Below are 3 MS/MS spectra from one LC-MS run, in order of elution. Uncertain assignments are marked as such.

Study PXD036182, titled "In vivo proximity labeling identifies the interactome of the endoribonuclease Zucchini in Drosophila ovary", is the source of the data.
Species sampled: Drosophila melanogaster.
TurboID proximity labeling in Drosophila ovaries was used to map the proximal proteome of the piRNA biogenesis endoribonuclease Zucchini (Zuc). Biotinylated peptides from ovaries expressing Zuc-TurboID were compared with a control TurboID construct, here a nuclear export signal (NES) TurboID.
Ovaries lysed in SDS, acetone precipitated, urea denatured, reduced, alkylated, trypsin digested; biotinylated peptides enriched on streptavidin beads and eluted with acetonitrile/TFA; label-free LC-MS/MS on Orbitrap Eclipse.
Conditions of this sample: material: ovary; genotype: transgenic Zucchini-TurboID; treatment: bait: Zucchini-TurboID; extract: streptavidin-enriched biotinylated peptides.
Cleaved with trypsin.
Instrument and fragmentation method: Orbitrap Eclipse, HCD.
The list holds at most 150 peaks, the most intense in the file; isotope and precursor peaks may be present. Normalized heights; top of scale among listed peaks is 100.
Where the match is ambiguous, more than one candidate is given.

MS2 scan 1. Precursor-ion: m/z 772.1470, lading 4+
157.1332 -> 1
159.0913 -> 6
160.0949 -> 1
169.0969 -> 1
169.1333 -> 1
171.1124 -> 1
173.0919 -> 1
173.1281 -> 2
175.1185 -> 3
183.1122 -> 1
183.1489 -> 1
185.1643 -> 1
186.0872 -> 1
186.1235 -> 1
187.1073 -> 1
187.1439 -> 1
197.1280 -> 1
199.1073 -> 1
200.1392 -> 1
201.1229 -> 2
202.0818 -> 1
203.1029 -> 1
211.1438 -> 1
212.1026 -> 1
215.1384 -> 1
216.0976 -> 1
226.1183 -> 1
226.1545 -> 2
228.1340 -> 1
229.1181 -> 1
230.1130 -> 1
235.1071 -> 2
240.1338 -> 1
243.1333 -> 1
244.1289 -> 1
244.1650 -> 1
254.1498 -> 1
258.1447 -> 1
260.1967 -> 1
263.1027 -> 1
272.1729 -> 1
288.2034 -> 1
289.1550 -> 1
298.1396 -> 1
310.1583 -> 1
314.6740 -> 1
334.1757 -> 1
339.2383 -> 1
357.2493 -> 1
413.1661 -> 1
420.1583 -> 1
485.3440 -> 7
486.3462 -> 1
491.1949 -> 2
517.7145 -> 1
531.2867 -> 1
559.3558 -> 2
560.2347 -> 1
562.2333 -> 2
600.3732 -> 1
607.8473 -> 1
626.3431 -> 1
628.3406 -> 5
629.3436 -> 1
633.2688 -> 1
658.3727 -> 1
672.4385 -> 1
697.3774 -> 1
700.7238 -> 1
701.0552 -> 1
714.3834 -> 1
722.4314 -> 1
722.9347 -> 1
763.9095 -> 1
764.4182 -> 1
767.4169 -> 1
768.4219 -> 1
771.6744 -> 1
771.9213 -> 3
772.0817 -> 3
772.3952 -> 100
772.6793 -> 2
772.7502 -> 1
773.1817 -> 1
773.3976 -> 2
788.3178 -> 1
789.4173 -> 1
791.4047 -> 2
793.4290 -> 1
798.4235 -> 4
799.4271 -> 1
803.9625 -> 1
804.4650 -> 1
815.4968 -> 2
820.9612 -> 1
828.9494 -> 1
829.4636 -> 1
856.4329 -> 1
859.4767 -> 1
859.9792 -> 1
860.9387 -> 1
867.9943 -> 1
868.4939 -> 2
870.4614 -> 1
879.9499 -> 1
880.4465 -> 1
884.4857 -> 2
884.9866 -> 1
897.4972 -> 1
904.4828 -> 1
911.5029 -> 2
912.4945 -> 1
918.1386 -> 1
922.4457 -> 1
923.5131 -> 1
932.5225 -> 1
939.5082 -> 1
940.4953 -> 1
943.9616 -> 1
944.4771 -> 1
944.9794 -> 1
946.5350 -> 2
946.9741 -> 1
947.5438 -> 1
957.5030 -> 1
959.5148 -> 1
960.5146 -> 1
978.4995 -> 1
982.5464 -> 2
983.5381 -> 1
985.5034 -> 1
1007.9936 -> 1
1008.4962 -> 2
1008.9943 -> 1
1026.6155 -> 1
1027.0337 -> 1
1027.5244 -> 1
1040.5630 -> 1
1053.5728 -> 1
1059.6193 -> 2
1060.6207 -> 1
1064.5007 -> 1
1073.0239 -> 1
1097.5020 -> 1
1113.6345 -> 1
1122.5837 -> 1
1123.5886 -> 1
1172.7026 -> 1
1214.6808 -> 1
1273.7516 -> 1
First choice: GIYPAEDFNNTQQYGLTILMSKDPKIK at M+1
Estimated probability: 60%
Could also be: GIYPAEDFNN[Deamidated]TQQYGLTILMSKDPKIK (15%); GIYPAEDFN[Deamidated]NTQQYGLTILMSKDPKIK (15%)
Fragment annotation for the first candidate:
m/z 171.11: b2
m/z 260.20: y2
m/z 334.18: b3
m/z 485.34: y4
m/z 486.35: y4 M+1
m/z 600.37: y5
m/z 722.43: y13 2+
m/z 722.93: y13 2+ M+1
m/z 803.96: y14 2+
m/z 804.47: y14 2+ M+1
m/z 815.50: y7
m/z 859.48: y15-NH3 2+
m/z 859.98: y15-NH3 2+ M+1
m/z 867.99: y15 2+
m/z 868.49: y15 2+ M+1
m/z 923.51: y16-NH3 2+
m/z 946.54: y8
m/z 947.54: y8 M+1
m/z 982.55: y17 2+
m/z 1059.62: y9
m/z 1060.62: y9 M+1
m/z 1172.70: y10
m/z 1273.75: y11

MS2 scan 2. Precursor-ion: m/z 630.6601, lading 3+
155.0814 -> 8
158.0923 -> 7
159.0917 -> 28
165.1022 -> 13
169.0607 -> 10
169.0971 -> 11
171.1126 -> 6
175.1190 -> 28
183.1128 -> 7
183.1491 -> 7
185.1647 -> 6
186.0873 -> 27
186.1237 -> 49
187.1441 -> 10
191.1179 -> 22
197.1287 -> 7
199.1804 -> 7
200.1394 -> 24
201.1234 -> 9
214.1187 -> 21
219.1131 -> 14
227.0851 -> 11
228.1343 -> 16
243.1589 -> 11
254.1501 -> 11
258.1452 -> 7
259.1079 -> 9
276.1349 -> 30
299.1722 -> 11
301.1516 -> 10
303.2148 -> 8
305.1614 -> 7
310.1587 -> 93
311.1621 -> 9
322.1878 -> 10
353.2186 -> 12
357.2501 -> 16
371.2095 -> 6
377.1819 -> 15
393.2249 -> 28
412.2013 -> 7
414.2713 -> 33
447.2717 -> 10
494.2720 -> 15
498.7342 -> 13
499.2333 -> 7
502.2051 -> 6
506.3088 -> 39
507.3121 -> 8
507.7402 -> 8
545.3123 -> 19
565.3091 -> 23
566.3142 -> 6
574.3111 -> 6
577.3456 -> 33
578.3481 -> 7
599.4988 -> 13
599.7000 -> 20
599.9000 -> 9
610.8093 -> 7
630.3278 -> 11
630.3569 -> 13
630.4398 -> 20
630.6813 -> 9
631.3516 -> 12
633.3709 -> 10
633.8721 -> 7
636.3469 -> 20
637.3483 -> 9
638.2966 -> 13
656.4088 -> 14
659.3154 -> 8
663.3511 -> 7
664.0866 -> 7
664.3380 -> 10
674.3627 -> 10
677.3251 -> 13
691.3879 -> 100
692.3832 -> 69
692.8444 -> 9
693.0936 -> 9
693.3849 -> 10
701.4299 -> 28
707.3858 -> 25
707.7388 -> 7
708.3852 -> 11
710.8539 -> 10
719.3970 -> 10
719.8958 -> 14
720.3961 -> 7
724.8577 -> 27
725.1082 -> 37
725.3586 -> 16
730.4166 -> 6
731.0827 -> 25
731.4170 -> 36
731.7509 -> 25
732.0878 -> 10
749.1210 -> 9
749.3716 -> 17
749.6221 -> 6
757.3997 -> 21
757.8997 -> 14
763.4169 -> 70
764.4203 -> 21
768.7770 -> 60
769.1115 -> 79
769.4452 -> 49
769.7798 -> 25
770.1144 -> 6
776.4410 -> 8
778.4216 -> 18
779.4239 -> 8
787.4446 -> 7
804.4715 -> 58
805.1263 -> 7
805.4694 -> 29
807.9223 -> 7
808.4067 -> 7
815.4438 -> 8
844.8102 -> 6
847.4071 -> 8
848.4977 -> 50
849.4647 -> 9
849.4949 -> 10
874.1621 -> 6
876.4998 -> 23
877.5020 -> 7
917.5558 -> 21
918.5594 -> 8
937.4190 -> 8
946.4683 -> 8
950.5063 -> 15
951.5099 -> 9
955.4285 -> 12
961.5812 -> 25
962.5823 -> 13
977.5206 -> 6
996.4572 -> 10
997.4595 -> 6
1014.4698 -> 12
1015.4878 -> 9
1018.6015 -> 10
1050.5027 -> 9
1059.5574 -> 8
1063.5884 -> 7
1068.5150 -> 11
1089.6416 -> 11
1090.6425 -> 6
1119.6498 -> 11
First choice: FQTPADK[Biotin]LAFMGPLK
Estimated probability: 90%
Modifications: biotinylation on K7; Precursor error: +0.3 ppm; Bonds covered: 7 of 14; Order not shown by the fragments: F1-Q2, P4-K7, A9-F10, P13-K15
Fragment annotation:
m/z 259.11: b2-NH3
m/z 276.13: b2
m/z 357.25: y3
m/z 377.18: b3
m/z 414.27: y4
m/z 498.73: b7-H2O 2+
m/z 499.23: b7-H2O 2+ M+1
m/z 507.74: b7 2+
m/z 545.31: y5
m/z 757.40: y12 2+
m/z 757.90: y12 2+ M+1
m/z 763.42: y7
m/z 764.42: y7 M+1
m/z 807.92: y13 2+
m/z 876.50: y8
m/z 877.50: y8 M+1
m/z 996.46: b7-H2O
m/z 997.46: b7-H2O M+1
m/z 1014.47: b7

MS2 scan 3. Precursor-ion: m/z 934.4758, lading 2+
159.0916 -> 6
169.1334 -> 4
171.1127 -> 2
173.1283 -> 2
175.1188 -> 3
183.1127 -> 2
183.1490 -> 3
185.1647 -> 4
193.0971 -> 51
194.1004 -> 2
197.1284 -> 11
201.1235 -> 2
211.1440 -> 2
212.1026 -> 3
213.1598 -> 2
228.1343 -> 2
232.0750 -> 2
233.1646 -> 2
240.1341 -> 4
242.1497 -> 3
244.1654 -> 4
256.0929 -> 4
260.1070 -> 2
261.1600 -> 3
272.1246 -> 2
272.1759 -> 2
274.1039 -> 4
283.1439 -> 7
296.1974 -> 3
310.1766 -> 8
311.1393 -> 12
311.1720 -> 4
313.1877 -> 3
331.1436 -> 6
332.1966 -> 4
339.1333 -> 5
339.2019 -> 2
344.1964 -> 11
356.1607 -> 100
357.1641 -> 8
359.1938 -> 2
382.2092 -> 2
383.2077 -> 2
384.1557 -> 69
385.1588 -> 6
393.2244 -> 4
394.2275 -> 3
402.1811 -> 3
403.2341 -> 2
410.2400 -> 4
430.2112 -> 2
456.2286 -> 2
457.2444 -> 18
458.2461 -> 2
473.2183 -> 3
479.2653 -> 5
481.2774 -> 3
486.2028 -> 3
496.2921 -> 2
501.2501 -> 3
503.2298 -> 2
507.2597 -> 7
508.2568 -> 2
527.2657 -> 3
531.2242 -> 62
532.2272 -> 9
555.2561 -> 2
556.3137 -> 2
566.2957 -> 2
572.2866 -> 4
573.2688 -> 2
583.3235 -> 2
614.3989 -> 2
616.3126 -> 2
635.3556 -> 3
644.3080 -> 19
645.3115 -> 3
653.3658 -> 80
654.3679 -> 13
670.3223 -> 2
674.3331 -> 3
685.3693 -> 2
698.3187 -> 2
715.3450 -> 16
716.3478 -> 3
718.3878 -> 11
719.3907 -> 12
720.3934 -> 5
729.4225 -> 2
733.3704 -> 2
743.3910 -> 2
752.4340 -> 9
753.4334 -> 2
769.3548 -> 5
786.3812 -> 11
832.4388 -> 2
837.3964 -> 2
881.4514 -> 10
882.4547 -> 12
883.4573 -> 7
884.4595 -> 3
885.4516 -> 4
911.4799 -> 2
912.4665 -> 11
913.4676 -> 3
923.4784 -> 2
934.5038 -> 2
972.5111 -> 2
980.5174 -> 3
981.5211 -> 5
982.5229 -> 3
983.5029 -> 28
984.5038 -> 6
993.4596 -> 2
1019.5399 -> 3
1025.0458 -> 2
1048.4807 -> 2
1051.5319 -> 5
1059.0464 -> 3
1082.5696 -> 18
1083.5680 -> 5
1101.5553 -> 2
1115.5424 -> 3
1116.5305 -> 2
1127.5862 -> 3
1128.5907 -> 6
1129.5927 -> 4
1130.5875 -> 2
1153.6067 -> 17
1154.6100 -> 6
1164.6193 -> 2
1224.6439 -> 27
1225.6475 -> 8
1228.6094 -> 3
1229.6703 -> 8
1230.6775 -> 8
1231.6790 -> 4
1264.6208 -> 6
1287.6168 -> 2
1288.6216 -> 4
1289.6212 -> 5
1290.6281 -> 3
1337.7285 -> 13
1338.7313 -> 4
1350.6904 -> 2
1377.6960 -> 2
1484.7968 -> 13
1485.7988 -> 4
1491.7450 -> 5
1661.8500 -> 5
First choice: [Carbamidomethyl]-YYFIAAVAC[Carbamidomethyl]VPVFYK
Estimated probability: 70%
Fragment annotation:
m/z 169.13: internal VP-CO
m/z 171.11: internal AV
m/z 193.10: a1
m/z 194.10: a1 M+1
m/z 197.13: internal VP
m/z 232.08: internal AC[Carbamidomethyl]
m/z 233.16: internal FI-CO
m/z 242.15: internal AAV
m/z 260.11: internal C[Carbamidomethyl]V
m/z 261.16: internal FI
m/z 283.14: internal YF-CO
m/z 296.20: internal VPV
m/z 310.18: y2
m/z 311.14: internal YF
m/z 313.19: internal AAVA
m/z 331.14: internal VAC[Carbamidomethyl]
m/z 332.20: internal FIA
m/z 344.20: internal PVF
m/z 356.16: a2
m/z 357.16: a2 M+1
m/z 384.16: b2
m/z 385.16: b2 M+1
m/z 402.18: internal AVAC[Carbamidomethyl]
m/z 403.23: internal FIAA
m/z 430.21: internal VAC[Carbamidomethyl]V
m/z 456.23: internal C[Carbamidomethyl]VPV
m/z 457.24: y3
m/z 458.25: y3 M+1
m/z 503.23: a3
m/z 507.26: internal PVFY
m/z 531.22: b3
m/z 532.23: b3 M+1
m/z 556.31: y4
m/z 616.31: a4
m/z 644.31: b4
m/z 645.31: b4 M+1
m/z 653.37: y5
m/z 654.37: y5 M+1
m/z 715.35: b5
m/z 716.35: b5 M+1
m/z 752.43: y6
m/z 753.43: y6 M+1
m/z 786.38: b6
m/z 885.45: b7
m/z 912.47: y7
m/z 913.47: y7 M+1
m/z 983.50: y8
m/z 984.50: y8 M+1
m/z 1082.57: y9
m/z 1083.57: y9 M+1
m/z 1153.61: y10
m/z 1154.61: y10 M+1
m/z 1224.64: y11
m/z 1225.65: y11 M+1
m/z 1337.73: y12
m/z 1338.73: y12 M+1
m/z 1484.80: y13
m/z 1485.80: y13 M+1